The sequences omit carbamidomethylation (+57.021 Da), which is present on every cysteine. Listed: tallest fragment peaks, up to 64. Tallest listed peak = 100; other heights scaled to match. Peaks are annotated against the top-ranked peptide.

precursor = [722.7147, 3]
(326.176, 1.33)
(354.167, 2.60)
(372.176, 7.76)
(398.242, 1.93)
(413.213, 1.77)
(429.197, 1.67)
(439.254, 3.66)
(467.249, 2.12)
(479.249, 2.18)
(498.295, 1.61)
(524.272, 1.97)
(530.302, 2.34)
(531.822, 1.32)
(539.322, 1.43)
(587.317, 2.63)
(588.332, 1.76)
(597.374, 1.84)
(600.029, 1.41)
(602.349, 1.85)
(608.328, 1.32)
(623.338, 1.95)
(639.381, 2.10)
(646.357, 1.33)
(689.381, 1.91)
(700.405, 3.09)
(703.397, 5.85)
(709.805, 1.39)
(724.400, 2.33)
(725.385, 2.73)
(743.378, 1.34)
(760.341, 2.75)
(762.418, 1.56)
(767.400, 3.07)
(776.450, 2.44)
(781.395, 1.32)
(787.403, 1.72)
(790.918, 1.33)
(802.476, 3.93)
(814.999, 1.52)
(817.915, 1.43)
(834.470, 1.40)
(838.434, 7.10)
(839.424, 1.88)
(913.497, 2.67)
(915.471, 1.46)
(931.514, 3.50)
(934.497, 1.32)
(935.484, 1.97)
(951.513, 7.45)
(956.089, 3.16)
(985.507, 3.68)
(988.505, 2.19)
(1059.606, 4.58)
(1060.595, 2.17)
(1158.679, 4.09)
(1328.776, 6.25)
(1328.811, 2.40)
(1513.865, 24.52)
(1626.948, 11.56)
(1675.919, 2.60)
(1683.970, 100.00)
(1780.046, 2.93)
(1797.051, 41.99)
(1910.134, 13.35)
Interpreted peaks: b_3-NH3 at 326.18 | b_4-NH3 at 439.25 | y_8-H2O^2 at 467.25 | b_5 at 587.32 | y_5 at 623.34 | y_6 at 724.40 | b_7-H2O at 767.40 | y_14-H2O^2 at 781.40 | y_7 at 838.43 | y_8-NH3 at 934.50 | y_8 at 951.51 | b_9 at 985.51
Ranking:
1) DKVIMPTEAMVLNTFESIK	fairly high, 90%
Mods: none; Calculated monoisotopic mass: 2165.1112 Da; Mass error: +5.1 ppm; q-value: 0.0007; Taxon: Chryseobacterium nematophagum; Observed mass: 2165.122 Da
Probably co-isolated: EELIGINAGIVKEVTENLVK, charge 3, m/z 723.41; its peaks: b_3 at 372.18 | y_5 at 602.35 | y_6 at 703.40 | y_8 at 931.51 | y_9 at 1059.61 | y_10 at 1158.68 | y_12 at 1328.78 | y_14 at 1513.87 | y_15 at 1626.95 | y_16 at 1683.97 | y_17 at 1797.05 | y_18 at 1910.13

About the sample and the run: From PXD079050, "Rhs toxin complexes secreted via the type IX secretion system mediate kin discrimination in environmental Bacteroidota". The material is from Chryseobacterium nematophagum. The protein sample was treated with trypsin for digestion. Data acquired on timsTOF HT.